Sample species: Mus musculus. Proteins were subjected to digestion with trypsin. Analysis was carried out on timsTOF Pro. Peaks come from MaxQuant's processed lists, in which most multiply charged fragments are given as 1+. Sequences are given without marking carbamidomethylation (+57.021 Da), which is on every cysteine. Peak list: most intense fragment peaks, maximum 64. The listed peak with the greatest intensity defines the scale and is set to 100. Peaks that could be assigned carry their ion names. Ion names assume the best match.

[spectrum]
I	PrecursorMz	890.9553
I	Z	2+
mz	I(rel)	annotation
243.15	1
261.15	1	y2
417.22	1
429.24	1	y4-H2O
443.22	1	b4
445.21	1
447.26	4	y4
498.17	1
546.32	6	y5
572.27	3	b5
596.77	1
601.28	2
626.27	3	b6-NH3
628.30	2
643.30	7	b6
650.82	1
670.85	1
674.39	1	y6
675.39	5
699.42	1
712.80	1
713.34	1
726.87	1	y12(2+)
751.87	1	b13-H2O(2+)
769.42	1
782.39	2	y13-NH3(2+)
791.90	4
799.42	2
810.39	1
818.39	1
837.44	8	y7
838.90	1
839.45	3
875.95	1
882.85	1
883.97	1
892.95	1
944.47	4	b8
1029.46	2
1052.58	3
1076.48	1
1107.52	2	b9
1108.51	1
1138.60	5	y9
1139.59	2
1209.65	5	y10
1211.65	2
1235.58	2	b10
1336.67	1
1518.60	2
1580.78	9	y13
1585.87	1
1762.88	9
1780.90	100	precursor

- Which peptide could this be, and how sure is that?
  1. TVQNEASK[hydroxyisobutyryl]YQVSVNK | fairly high, 90%